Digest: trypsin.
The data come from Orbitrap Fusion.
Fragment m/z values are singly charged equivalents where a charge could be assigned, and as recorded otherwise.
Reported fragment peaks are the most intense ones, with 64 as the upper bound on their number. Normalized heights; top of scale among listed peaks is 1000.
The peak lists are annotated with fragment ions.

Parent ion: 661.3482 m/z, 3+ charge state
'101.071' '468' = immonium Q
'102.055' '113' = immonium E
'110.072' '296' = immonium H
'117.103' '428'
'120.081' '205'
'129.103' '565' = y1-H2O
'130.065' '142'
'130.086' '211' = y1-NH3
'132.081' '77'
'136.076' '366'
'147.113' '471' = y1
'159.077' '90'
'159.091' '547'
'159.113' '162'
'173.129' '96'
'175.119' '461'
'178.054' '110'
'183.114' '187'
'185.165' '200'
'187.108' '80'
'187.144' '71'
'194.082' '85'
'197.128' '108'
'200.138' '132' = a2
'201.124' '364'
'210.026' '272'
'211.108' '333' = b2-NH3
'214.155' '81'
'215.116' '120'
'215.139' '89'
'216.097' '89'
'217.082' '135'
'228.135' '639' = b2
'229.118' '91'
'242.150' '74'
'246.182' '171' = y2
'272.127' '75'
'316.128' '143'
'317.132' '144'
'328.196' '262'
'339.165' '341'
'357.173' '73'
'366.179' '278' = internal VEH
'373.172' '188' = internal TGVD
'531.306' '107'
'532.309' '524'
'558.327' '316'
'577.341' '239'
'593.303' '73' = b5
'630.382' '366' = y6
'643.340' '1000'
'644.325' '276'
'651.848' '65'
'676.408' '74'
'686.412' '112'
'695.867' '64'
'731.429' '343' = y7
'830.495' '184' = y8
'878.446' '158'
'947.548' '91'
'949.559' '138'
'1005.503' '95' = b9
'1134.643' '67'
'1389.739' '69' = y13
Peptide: VQVEHPVSEM[Oxidation]VTGVDIVK
Est. probability: 90%
Elemental formula: C86H144N22O29S; Precursor error: +1.9 ppm; Intensity explained: 36%; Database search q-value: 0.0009; Precursor neutral mass: 1981.023 Da; Residues whose order the peaks leave open: V1-Q2, V3-H5, P6-E9, G13-I16